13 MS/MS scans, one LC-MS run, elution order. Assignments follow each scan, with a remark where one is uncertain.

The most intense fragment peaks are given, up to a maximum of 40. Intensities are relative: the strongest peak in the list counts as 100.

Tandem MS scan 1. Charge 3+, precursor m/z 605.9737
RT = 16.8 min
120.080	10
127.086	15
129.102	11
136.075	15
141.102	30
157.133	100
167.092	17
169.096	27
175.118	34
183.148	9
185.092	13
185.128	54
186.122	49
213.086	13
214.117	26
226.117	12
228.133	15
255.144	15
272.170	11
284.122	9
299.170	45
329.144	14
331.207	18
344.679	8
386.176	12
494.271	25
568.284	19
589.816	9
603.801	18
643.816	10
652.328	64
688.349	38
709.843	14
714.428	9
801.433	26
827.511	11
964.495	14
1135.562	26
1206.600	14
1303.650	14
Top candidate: ALNVDPAGNYIH[Carbamidomethyl]YGVR [strong]
Fragment annotation:
136.075 → imm. Y
141.102 → int. PA-CO
157.133 → a2
169.096 → int. PA
175.118 → y1
185.092 → int. DP-CO
185.128 → b2
186.122 → int. NV-CO
213.086 → int. DP
214.117 → int. NV
226.117 → int. PAG
228.133 → int. LN
284.122 → int. DPA
299.170 → b3
329.144 → int. NVD
331.207 → y3
344.679 → y5++
494.271 → y4
568.284 → y9++
603.801 → y10++
643.816 → y11-NH3++
652.328 → y11++
688.349 → y5
709.843 → y12++
801.433 → y6
964.495 → y7
1135.562 → y9
1206.600 → y10
1303.650 → y11

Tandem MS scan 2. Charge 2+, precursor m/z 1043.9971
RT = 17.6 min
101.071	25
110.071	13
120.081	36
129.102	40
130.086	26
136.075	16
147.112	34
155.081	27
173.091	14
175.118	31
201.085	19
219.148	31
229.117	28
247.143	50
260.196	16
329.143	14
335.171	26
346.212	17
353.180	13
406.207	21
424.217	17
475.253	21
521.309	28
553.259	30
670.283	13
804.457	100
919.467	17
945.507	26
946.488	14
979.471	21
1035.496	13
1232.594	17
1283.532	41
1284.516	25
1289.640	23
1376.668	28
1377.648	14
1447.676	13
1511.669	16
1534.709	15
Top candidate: PGPTAESASGPSEDPSVNFLK [strong]
Fragment annotation:
120.081 → imm. F
129.102 → y1-H2O
130.086 → y1-NH3
147.112 → y1
155.081 → b2
173.091 → int. TA
201.085 → int. AE
260.196 → y2
329.143 → int. SGPS
335.171 → b4-H2O
353.180 → b4
406.207 → b5-H2O
424.217 → b5
521.309 → y4
553.259 → b6
804.457 → y7
1283.532 → b14
1289.640 → y12
1376.668 → y13

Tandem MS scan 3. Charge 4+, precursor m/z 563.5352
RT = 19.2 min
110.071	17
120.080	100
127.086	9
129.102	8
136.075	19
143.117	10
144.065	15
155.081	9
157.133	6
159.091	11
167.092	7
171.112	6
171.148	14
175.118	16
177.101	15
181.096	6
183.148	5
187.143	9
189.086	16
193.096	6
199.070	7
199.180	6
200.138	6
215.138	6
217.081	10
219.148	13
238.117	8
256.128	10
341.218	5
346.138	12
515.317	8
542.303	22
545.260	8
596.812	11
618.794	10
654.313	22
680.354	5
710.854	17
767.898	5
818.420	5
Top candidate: DTFVGPTLIAFSH[Carbamidomethyl]EHPGAAAR [very weak] / DTFVGPTLIAFSHEH[Carbamidomethyl]PGAAAR [very weak]
The doubt is over which residue is modified.
Fragment annotation, assuming the first:
110.071 → imm. H
120.080 → imm. F
127.086 → int. GP-CO
155.081 → int. GP
175.118 → y1
187.143 → int. TL-CO
189.086 → a2
199.070 → b2-H2O
215.138 → int. TL
217.081 → b2
238.117 → int. GPT-H2O
256.128 → int. GPT
346.138 → b3-H2O
542.303 → y6
545.260 → y10++
618.794 → y11++
654.313 → y12++
710.854 → y13++

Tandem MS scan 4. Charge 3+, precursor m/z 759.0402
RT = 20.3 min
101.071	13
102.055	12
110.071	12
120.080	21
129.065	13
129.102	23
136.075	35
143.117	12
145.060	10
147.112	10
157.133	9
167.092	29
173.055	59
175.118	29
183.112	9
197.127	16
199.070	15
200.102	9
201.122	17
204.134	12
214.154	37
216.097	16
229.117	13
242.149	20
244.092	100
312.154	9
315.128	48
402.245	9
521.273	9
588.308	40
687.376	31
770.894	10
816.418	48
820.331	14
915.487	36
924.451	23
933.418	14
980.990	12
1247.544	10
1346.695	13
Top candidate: DGAALGYSH[Carbamidomethyl]GFNIVEVGEQVR [moderate]
Fragment annotation:
101.071 → imm. Q
102.055 → imm. E
110.071 → imm. H
120.080 → imm. F
129.065 → int. GA
136.075 → imm. Y
145.060 → a2
173.055 → b2
175.118 → y1
200.102 → int. GAA
201.122 → int. VE-CO
216.097 → a3
229.117 → int. VE
242.149 → int. ALG
244.092 → b3
315.128 → b4
402.245 → y3
588.308 → y5
687.376 → y6
770.894 → y13++
816.418 → y7
915.487 → y8
924.451 → y16++
980.990 → y17++
1247.544 → b12
1346.695 → y12

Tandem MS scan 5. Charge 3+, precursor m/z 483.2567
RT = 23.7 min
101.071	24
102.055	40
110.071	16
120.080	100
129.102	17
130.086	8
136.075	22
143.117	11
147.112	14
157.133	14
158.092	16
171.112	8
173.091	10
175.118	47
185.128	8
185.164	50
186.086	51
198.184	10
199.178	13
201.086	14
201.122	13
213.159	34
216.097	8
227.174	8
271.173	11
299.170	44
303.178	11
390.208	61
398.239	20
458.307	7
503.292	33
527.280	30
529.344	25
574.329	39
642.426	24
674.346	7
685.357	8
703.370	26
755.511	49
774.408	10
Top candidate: [Carbamidomethyl]-AGIVEFAEALSQR [moderate]
Fragment annotation:
101.071 → a1
102.055 → imm. E
120.080 → imm. F
143.117 → int. GI-CO
157.133 → int. AL-CO
158.092 → a2
171.112 → int. GI
173.091 → int. AE-CO
175.118 → y1
185.128 → int. AL
185.164 → int. IV-CO
186.086 → b2
201.086 → int. AE
201.122 → int. LS
213.159 → int. IV
216.097 → int. SQ
271.173 → a3
299.170 → b3
303.178 → y2
390.208 → y3
398.239 → b4
503.292 → y4
527.280 → b5
574.329 → y5
674.346 → b6
685.357 → y6-H2O
703.370 → y6
774.408 → y7

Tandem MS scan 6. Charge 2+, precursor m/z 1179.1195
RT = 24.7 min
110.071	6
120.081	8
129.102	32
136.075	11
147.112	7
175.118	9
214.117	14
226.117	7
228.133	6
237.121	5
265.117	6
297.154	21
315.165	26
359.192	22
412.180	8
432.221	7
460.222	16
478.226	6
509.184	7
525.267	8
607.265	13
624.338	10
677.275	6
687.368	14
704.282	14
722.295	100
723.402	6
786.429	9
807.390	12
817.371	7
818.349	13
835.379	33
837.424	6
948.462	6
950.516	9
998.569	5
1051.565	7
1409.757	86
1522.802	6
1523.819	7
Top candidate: [Carbamidomethyl]-VGTYEDLIPQADLVVNLTPDK [very weak]
Fragment annotation:
129.102 → a1
136.075 → imm. Y
147.112 → y1
214.117 → b2
226.117 → int. PQ
228.133 → int. NL
237.121 → int. TY-CO
265.117 → int. TY
297.154 → b3-H2O
315.165 → b3
359.192 → y3
412.180 → int. PQAD
460.222 → b4-H2O
478.226 → b4
509.184 → int. TYED
525.267 → int. PQADL
607.265 → b5
687.368 → y6
704.282 → b6-H2O
722.295 → b6
786.429 → y7
817.371 → b7-H2O
835.379 → b7
948.462 → b8
1409.757 → y13

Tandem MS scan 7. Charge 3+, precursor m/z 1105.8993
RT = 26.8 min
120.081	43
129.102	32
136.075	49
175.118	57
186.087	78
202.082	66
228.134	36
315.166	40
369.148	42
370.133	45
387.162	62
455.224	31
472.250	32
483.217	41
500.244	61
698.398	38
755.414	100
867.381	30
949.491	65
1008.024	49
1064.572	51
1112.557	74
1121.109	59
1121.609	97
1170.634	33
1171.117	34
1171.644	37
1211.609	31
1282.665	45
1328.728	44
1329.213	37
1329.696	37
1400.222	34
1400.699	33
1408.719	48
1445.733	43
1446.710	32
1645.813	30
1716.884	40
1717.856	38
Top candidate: ANSNIC[Carbamidomethyl]TSQVLLANIASLYAVYH[Carbamidomethyl]GPQGLQR [moderate]
Fragment annotation:
136.075 → imm. Y
175.118 → y1
186.087 → b2
202.082 → int. NS
228.134 → int. NI
315.166 → int. SNI
369.148 → b4-H2O
370.133 → b4-NH3
387.162 → b4
472.250 → a5
483.217 → b5-NH3
500.244 → b5
698.398 → y6
755.414 → y7
949.491 → y8
1008.024 → y18++
1064.572 → y19++
1112.557 → y9
1121.109 → y20++
1121.609 → y20++ 13C
1170.634 → y21++
1211.609 → y10
1282.665 → y11
1328.728 → y24++
1400.222 → y25-NH3++
1408.719 → y25++
1445.733 → y12
1645.813 → y14
1716.884 → y15

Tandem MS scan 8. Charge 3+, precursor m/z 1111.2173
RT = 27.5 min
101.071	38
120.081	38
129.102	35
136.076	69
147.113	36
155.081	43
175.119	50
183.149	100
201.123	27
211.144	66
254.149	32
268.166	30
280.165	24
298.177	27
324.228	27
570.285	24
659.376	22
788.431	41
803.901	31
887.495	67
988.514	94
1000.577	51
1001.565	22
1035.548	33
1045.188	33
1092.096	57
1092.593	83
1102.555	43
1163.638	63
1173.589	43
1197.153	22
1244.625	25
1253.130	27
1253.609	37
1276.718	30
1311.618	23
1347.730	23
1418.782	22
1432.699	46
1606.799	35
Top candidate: ISPLGPFNGLDNGEDQEEAALYLVEELNKR as its M+1 isotope [strong]
Fragment annotation:
101.071 → imm. Q
120.081 → imm. F
136.076 → imm. Y
175.119 → y1
201.123 → b2
268.166 → int. PLG
280.165 → b3-H2O
298.177 → b3
659.376 → y5
788.431 → y6
887.495 → y7
1000.577 → y8
1163.638 → y9
1253.130 → y22++
1276.718 → y10
1418.782 → y12

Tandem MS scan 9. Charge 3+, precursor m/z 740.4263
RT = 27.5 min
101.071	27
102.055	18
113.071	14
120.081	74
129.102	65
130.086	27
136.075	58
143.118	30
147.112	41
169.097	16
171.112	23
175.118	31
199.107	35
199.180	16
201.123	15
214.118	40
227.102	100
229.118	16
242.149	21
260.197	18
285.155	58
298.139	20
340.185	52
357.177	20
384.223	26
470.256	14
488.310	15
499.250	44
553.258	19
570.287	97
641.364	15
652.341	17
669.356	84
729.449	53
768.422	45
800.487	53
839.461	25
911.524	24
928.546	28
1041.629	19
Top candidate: [Carbamidomethyl]-VGAVDAVVAPELLQAGALDLIK [moderate]
Fragment annotation:
101.071 → imm. Q
102.055 → imm. E
129.102 → a1
130.086 → y1-NH3
143.118 → int. AV-CO
147.112 → y1
169.097 → int. AP
171.112 → int. AV
199.107 → int. PE-CO
201.123 → int. LD-CO
214.118 → b2
227.102 → int. PE
229.118 → int. LD
242.149 → int. LQ
260.197 → y2
285.155 → b3
298.139 → int. APE
340.185 → int. PEL
357.177 → int. AVDA
384.223 → b4
488.310 → y4
499.250 → b5
570.287 → b6
641.364 → a7
669.356 → b7
729.449 → y7
768.422 → b8
800.487 → y8
839.461 → b9
911.524 → y9-NH3
928.546 → y9
1041.629 → y10

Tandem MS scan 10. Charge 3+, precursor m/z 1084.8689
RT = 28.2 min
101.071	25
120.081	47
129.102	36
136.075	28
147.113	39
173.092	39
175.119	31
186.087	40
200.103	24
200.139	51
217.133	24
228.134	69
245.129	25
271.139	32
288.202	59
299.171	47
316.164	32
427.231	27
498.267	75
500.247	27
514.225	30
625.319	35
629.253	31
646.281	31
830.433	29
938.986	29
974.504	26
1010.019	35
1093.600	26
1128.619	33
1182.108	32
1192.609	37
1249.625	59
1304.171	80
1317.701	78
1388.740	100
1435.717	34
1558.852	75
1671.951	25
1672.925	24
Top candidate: TAGSSGANPFAC[Carbamidomethyl]IAAGIASLWGPAH[Carbamidomethyl]GGANEAALK [very weak]
Fragment annotation:
120.081 → imm. F
129.102 → y1-H2O
147.113 → y1
173.092 → b2
186.087 → int. GGA
200.103 → int. AAG
316.164 → int. PFA
514.225 → b7-H2O
625.319 → y13++
629.253 → b8-NH3
646.281 → b8
830.433 → y9
938.986 → y19++
974.504 → y20++
1010.019 → y21++
1182.108 → y24++
1192.609 → y12
1249.625 → y13
1304.171 → y26++
1435.717 → y14

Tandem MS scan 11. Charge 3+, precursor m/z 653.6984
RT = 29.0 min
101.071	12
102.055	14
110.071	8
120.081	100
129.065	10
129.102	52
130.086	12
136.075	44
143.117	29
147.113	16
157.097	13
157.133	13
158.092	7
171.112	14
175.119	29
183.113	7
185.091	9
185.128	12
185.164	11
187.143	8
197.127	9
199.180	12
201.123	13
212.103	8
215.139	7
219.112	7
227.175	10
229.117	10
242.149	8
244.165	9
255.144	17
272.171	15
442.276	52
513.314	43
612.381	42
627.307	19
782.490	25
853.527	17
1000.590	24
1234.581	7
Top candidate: GVGNGISM[Oxidation]LIFAGIVAGLPR as its M+1 isotope [weak] / GVGN[Deamidated]GISM[Oxidation]LIFAGIVAGLPR [very weak]
Deamidation and a 13C precursor both add about 1 Da.
Fragment annotation, assuming the first:
101.071 → int. AG-CO
120.081 → imm. F
129.065 → int. AG
129.102 → a2
143.117 → int. GI-CO
157.097 → b2
158.092 → y1-NH3
171.112 → int. GI
175.119 → y1
183.113 → int. IS-H2O
199.180 → int. LI-CO
201.123 → int. IS
219.112 → int. FA
227.175 → int. LI
242.149 → int. AGI
255.144 → y2-NH3
272.171 → y2
442.276 → y4
513.314 → y5
612.381 → y6
782.490 → y8
853.527 → y9
1000.590 → y10

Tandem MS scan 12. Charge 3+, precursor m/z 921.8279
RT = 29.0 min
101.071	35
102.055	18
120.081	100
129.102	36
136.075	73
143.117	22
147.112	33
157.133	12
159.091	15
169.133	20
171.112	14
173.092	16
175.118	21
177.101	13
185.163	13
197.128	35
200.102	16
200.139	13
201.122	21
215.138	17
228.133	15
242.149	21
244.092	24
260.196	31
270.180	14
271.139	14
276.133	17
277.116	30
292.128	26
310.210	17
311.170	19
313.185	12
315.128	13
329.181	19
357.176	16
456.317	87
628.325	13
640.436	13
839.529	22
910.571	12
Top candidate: AGLTMADIDFIELNEAFAAQALPVLK as its M+2 isotope [strong]
Fragment annotation:
101.071 → a2
102.055 → imm. E
120.081 → imm. F
129.102 → y1-H2O
147.112 → y1
242.149 → b3
260.196 → y2
271.139 → int. AAQ
310.210 → int. LPV
313.185 → int. QAL
315.128 → int. NEA
357.176 → int. ELN
456.317 → y4
640.436 → y6
839.529 → y8
910.571 → y9

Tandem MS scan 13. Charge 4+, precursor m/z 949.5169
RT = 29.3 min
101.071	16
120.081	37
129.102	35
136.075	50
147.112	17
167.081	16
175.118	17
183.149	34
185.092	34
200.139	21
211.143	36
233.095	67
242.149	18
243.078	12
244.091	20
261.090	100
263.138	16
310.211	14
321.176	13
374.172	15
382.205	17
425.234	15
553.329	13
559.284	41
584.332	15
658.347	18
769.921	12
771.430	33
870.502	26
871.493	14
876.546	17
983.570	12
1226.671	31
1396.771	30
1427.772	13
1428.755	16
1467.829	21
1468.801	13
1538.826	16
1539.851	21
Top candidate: EMLPLVDKPLIQYVVNEC[Carbamidomethyl]IAAGINEIVLVTHSSK as its M+2 isotope [strong]
Fragment annotation:
101.071 → imm. Q
129.102 → y1-H2O
136.075 → imm. Y
147.112 → y1
183.149 → int. LP-CO
211.143 → int. LP
233.095 → a2
242.149 → int. IQ
243.078 → b2-H2O
244.091 → int. NE
261.090 → b2
263.138 → int. YV
310.211 → int. PLV
321.176 → y3
374.172 → b3
425.234 → int. PLVD
553.329 → int. PLVDK
559.284 → y5
658.347 → y6
769.921 → y15++
771.430 → y7
870.502 → y8
983.570 → y9
1226.671 → y11
1396.771 → y13
1467.829 → y14
1538.826 → y15

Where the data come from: The peptides come from proteins digested with trypsin. Fragmentation was carried out by HCD, with Q Exactive HF as the instrument.